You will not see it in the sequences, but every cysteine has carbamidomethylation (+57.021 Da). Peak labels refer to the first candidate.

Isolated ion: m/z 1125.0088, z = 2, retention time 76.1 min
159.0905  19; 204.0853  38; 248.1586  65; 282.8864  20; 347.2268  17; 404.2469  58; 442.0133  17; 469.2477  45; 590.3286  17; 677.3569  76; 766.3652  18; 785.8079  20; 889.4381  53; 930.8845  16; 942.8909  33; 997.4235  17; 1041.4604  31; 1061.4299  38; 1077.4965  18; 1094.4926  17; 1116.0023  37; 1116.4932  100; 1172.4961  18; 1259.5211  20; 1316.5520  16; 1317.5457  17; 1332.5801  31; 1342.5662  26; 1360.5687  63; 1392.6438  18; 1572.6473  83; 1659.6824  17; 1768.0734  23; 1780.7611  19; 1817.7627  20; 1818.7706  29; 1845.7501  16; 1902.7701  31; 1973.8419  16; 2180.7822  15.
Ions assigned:
248.1586,y2+
347.2268,y3+
404.2469,y4+
590.3286,y5+
677.3569,y6+
889.4381,y8+
1392.6438,y13+
1780.7611,y16+
469.2477,b5+
1041.4604,b10+
1172.4961,b11+
1259.5211,b12+
1360.5687,b13+
1572.6473,b15+
1659.6824,b16+
1845.7501,b17+
1902.7701,b18+
1342.5662,b13-H2O+
942.8909,b18-H2O++
1332.5801,a13+
1817.7627,a17+
1116.0023,precursor-H2O++
1116.4932,precursor-NH3++
159.0905,Imm-W
1818.7706,a17+ iso1
Proposed sequence: PASGRPMCPSMSTPDSWGVTK [near certain]
Monoisotopic mass: 2248.0075 Da
Bonds covered: 11 of 20

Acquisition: The sample was prepared from Sparus aurata. Conditions of this sample: material: skin mucus; treatment: hypoxia. The digestion used trypsin. Instrument: Q Exactive.